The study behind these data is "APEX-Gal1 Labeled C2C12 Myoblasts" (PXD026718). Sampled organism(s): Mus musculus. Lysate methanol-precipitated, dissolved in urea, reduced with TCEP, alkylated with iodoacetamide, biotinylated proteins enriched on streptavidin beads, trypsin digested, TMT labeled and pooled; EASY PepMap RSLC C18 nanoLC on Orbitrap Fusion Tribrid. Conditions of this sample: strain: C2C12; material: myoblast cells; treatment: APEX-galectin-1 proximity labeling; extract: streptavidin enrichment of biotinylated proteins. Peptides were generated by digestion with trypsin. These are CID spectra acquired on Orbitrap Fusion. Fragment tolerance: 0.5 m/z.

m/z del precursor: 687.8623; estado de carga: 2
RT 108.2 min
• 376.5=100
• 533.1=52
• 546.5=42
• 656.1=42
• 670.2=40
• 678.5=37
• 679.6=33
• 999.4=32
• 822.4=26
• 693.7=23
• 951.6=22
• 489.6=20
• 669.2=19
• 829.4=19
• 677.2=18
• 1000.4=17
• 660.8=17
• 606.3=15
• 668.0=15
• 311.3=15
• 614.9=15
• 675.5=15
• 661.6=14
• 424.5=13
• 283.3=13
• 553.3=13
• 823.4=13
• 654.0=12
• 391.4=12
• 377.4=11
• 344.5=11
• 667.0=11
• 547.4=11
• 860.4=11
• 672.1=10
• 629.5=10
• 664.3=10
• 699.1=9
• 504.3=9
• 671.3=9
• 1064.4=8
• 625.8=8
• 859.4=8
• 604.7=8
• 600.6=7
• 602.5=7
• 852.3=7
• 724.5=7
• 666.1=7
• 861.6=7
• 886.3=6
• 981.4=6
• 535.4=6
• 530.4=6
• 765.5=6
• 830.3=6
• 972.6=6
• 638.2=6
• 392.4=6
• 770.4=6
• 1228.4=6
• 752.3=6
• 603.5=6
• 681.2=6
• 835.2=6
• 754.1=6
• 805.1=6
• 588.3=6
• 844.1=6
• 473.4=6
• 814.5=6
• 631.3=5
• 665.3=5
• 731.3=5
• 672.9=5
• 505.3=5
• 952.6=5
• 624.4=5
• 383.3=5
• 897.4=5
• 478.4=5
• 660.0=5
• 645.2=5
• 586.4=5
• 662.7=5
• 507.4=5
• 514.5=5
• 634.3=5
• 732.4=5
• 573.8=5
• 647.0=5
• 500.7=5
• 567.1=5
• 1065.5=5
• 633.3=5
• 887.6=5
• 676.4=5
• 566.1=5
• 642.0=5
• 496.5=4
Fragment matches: 376.5 is y1 +K[TMT6plex] | 489.6 is y2 +I | 546.5 is y3 +G | 693.7 is y4 +M[Oxidation] | 822.4 is y5 +E | 951.6 is y6 +E | 533.1 is y7++ +L | 311.3 is b2 +YF | 424.5 is b3 +L | 553.3 is b4 +E | 829.4 is b6 +EM[Oxidation] | 999.4 is b8 +GI | 535.4 is b4-H2O | 664.3 is b5-H2O | 283.3 is a2 | 678.5 is prec-H2O++ | 377.4 is y1 13C | 547.4 is y3 13C | 665.3 is b5-H2O 13C | 823.4 is y5 13C | 830.3 is b6 13C | 952.6 is y6 13C | 1000.4 is b8 13C
Peptide call: YFLEEM[Oxidation]GIK[TMT6plex]
Confidence: confident, 99%
Other contenders: nothing close
Calculated monoisotopic mass: 1373.7104 Da | Mass error: -0.2 ppm | Intensity explained: 43% | Bonds covered: 7 of 8 | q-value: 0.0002 | Protein: Vascular cell adhesion protein 1 (Vcam1, P29533) | Location: 451-459 | Taxon: Mus musculus | Residues whose order the peaks leave open: Y1-F2